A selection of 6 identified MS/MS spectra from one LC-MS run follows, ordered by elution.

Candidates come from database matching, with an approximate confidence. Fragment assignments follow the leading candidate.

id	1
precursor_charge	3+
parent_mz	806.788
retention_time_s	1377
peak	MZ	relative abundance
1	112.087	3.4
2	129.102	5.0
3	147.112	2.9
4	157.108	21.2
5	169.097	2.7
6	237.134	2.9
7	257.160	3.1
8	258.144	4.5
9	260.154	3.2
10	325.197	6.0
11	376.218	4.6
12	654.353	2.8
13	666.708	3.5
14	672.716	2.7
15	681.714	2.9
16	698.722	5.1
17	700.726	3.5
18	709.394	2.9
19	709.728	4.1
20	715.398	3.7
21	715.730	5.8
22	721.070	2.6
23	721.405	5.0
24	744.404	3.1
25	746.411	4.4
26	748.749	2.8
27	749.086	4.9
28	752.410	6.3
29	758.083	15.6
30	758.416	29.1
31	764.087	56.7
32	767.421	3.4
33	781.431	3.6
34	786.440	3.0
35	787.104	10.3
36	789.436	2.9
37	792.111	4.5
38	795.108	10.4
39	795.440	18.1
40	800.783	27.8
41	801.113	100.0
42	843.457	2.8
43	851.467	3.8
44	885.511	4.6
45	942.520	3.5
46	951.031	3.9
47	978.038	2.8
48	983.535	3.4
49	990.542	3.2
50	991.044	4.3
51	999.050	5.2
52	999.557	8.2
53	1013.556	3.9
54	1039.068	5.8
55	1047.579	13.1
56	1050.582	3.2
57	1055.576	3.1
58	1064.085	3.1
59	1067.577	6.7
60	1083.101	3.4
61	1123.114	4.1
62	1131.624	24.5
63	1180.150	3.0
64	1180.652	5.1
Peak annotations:
- 147.112: y1 +K
- 376.218: y3 +TQ
- 885.511: y9
- 999.050: y20²⁺
- 1047.579: y21²⁺ +P
- 698.722: y21³⁺
- 1083.101: y22²⁺ +A
- 1131.624: y23²⁺ +P
- 325.197: b3 +RPA
- 260.154: b5²⁺ +PP
- 767.421: b15²⁺
- 851.467: b17²⁺ +PA
- 951.031: b19²⁺ +KA
- 129.102: y1-H2O
- 257.160: y2-H2O
- 258.144: y2-NH3
- 990.542: y20-NH3²⁺
- 1039.068: y21-NH3²⁺
- 1123.114: y23-NH3²⁺
- 237.134: b2-NH3
- 758.416: b15-H2O²⁺
- 942.520: b19-NH3²⁺
- 978.038: b20-NH3²⁺
- 1013.556: b21-NH3²⁺
- 1064.085: b22-NH3²⁺
- 800.783: precursor-H2O³⁺
- 801.113: precursor-NH3³⁺
- 169.097: int(PA)
- 112.087: Imm-R-NH3
- 991.044: y20-NH3²⁺ isotope
- 999.557: y20²⁺ isotope
Peptide: RPAPPPISGGGYRARPAKAAATQK
Probability correct: 0.90
Chemical formula: C106H176N36O29
Bond coverage: 10 of 23
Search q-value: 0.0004
Taxon: Homo sapiens

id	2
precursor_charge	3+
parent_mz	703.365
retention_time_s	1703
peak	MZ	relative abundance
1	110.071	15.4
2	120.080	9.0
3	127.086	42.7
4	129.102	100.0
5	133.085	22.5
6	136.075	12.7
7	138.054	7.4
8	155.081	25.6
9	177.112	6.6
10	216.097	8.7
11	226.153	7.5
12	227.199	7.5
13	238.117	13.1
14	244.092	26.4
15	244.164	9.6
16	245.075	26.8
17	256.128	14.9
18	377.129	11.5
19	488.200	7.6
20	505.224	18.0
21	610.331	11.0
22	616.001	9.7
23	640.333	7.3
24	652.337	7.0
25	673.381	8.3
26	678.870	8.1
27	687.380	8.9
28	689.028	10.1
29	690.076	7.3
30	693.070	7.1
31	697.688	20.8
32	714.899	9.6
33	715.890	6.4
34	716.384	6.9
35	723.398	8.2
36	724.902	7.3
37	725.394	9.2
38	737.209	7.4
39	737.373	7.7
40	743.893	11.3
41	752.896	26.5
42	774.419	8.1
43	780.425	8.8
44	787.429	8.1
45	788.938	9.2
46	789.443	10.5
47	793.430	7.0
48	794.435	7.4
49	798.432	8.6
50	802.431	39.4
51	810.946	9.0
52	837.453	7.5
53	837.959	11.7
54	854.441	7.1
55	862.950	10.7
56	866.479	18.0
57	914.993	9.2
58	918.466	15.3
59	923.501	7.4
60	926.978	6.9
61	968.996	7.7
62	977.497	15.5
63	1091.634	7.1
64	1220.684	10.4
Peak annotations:
- 377.129: y3 +NED
- 505.224: y4 +K
- 724.902: y12²⁺
- 798.432: y13²⁺ +F
- 862.950: y14²⁺ +E
- 926.978: y15²⁺ +Q
- 977.497: y16²⁺ +T
- 155.081: b2 +GP
- 256.128: b3 +T
- 687.380: b12²⁺
- 752.896: b13²⁺ +M
- 802.431: b14²⁺ +V
- 866.479: b15²⁺ +K
- 923.501: b16²⁺ +N
- 245.075: y2-H2O
- 488.200: y4-NH3
- 652.337: y11-NH3²⁺
- 715.890: y12-H2O²⁺
- 716.384: y12-NH3²⁺
- 854.441: y14-NH3²⁺
- 918.466: y15-NH3²⁺
- 968.996: y16-NH3²⁺
- 238.117: b3-H2O
- 678.870: b12-NH3²⁺
- 743.893: b13-H2O²⁺
- 793.430: b14-H2O²⁺
- 914.993: b16-NH3²⁺
- 127.086: a2
- 697.688: precursor-NH3³⁺
- 216.097: int(NE-CO)
- 244.092: int(NE)
- 120.080: Imm-F
Peptide: GPTQEFKKRTTVMVKNED
Probability correct: 0.99
Chemical formula: C90H150N26O30S
Bond coverage: 10 of 17
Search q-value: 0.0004
Taxon: Homo sapiens

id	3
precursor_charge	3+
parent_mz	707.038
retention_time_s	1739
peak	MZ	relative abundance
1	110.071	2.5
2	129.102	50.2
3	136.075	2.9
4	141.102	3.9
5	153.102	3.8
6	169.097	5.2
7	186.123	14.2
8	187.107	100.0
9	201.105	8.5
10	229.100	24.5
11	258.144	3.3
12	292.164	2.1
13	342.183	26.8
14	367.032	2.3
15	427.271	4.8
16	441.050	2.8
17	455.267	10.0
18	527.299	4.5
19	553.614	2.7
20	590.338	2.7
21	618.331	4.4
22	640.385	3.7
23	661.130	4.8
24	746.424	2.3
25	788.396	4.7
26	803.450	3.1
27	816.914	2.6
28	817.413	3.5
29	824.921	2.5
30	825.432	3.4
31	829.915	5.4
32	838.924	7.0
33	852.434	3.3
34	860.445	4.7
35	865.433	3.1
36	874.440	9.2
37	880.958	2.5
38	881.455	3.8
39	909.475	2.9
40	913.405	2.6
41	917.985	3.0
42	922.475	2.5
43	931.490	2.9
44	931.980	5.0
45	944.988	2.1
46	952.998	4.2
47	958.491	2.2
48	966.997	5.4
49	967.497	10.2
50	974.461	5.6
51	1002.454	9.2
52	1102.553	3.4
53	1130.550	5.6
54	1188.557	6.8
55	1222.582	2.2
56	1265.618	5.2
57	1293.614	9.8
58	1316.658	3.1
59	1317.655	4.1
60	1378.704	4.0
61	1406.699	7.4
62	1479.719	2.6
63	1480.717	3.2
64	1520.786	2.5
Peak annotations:
- 187.107: y2 +PA
- 258.144: y3 +A
- 1188.557: y13
- 1316.658: y14 +K
- 1479.719: y15 +Y
- 967.497: y19²⁺
- 186.123: b2 +GK
- 527.299: b5 +PMI
- 640.385: b6 +I
- 803.450: b7 +Y
- 880.958: b17²⁺
- 931.490: b18²⁺ +T
- 966.997: b19²⁺ +A
- 788.396: y16-NH3²⁺
- 169.097: b2-NH3
- 922.475: b18-H2O²⁺
- 958.491: b19-NH3²⁺
- 342.183: int(PMI)
- 455.267: int(PMII)
- 618.331: int(PMIIY)
- 746.424: int(PMIIYK)
- 136.075: Imm-Y
- 881.455: b17²⁺ isotope
- 1317.655: y14 isotope
- 1480.717: y15 isotope
Peptide: GKPMIIYKGGTSREGGQTAPA
Probability correct: 0.90
Chemical formula: C91H151N27O29S
Bond coverage: 8 of 20
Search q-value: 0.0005
Taxon: Homo sapiens

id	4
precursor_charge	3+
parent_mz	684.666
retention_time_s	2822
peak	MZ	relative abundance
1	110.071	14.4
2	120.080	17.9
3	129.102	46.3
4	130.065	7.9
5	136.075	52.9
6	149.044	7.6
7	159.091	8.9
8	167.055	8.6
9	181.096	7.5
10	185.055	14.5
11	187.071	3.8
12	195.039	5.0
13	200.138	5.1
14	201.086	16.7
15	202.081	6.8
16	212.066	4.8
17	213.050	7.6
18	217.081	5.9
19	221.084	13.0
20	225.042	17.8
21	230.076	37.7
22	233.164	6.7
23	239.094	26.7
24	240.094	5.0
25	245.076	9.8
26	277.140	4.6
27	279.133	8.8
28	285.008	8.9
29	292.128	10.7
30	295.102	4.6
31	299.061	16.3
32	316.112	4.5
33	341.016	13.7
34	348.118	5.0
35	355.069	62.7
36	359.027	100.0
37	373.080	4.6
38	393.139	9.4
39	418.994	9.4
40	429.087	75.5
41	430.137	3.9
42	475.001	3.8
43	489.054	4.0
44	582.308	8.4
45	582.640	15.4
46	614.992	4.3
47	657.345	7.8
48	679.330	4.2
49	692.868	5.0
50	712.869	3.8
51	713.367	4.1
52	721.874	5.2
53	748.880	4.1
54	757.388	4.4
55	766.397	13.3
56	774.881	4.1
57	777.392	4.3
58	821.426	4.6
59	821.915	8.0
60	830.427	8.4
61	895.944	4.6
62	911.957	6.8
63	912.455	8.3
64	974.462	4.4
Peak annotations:
- 657.345: y11²⁺
- 692.868: y12²⁺ +A
- 766.397: y13²⁺ +F
- 830.427: y14²⁺ +Q
- 911.957: y15²⁺ +Y
- 230.076: b2 +DN
- 393.139: b3 +Y
- 774.881: b12²⁺
- 201.086: y2-H2O
- 316.112: y3-H2O
- 757.388: y13-H2O²⁺
- 821.426: y14-H2O²⁺
- 821.915: y14-NH3²⁺
- 212.066: b2-H2O
- 213.050: b2-NH3
- 202.081: a2
- 120.080: Imm-F
- 136.075: Imm-Y
- 912.455: y15²⁺ isotope
Peptide: DNYQFAKYRSFKVADEA
Probability correct: 0.90
Chemical formula: C93H134N24O29
Bond coverage: 6 of 16
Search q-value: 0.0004
Taxon: Homo sapiens

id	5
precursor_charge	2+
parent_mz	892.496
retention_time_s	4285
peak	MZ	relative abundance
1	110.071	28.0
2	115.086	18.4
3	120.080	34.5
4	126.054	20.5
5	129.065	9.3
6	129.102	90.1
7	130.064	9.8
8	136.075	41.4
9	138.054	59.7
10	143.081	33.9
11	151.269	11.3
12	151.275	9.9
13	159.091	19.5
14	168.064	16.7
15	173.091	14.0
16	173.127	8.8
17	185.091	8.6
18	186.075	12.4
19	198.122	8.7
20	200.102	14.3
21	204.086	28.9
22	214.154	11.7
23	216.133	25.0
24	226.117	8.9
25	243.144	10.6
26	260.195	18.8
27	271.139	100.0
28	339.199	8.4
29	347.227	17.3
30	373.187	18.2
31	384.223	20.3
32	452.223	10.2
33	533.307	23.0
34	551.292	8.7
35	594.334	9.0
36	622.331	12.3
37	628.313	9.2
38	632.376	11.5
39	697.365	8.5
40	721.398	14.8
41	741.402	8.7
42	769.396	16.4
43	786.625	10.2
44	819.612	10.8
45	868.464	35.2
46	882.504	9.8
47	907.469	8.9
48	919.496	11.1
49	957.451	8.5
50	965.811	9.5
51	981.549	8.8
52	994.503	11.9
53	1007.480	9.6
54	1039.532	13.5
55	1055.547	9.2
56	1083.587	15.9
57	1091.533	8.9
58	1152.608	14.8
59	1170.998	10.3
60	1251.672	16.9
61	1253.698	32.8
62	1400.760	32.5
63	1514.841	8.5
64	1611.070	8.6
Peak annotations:
- 260.195: y2 +KL
- 347.227: y3 +S
- 533.307: y4 +W
- 632.376: y5 +V
- 882.504: y7 +HL
- 1083.587: y9 +SN
- 1253.698: y11 +GL
- 1400.760: y12 +F
- 143.081: b2 +AA
- 271.139: b3 +Q
- 384.223: b4 +I
- 1039.532: b10
- 1152.608: b11 +L
- 1251.672: b12 +V
- 115.086: a2
- 243.144: a3
- 198.122: int(SK-H2O)
- 200.102: int(AQ)
- 216.133: int(SK)
- 373.187: int(VWS)
- 452.223: int(LSNH)
- 110.071: Imm-H
- 120.080: Imm-F
- 159.091: Imm-W
Peptide: AAQIFGLSNHLVWSKL
Probability correct: 0.99
Chemical formula: C84H130N22O21
Bond coverage: 11 of 15
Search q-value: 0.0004
Taxon: Homo sapiens

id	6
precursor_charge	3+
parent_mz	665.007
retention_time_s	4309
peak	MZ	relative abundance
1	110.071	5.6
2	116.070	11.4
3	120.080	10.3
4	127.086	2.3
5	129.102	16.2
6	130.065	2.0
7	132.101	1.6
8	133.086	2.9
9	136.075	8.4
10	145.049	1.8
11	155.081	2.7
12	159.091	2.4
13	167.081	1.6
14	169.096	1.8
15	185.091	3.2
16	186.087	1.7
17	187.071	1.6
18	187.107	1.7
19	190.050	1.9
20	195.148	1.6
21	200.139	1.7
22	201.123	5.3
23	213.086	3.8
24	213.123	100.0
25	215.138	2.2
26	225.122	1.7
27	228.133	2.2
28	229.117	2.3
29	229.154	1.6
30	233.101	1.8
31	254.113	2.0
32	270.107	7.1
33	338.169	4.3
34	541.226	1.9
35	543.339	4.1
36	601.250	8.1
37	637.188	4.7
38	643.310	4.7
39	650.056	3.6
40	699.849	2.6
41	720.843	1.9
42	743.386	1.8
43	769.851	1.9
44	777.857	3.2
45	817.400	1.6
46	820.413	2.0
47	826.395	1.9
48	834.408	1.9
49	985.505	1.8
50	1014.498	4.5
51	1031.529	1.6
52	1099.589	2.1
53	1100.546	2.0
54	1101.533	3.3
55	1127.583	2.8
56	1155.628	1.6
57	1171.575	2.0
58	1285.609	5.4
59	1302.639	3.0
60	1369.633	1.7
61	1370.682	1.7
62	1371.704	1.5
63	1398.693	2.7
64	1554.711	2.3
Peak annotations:
- 116.070: y1 +P
- 213.123: y2 +P
- 155.081: b2 +GP
- 270.107: b3 +D
- 541.226: b6 +PSS
- 1369.633: b13
- 720.843: b14²⁺ +A
- 1554.711: b15 +N
- 777.857: b15²⁺
- 834.408: b16²⁺ +L
- 127.086: a2
- 167.081: int(PS-H2O)
- 169.096: int(PA)
- 185.091: int(PS)
- 186.087: int(AN)
- 187.071: int(DA)
- 200.139: int(NL-CO)
- 213.086: int(PD)
- 228.133: int(NL)
- 120.080: Imm-F
Peptide: GPDPSSPAFRIEDANLIPP
Probability correct: 0.99
Chemical formula: C89H137N23O29
Bond coverage: 9 of 18
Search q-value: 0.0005
Taxon: Homo sapiens

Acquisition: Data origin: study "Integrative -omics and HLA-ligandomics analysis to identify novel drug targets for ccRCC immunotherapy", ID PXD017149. Organism: Homo sapiens. Recorded for this sample: material: tumor tissue; clinical group: clear cell renal cell carcinoma; extract: HLA class II peptides (Tü39 and L243 immunoprecipitation). A protease was not used on the sample before the peptides were measured. Mass spectrometer: LTQ Orbitrap. Fragmentation method: HCD.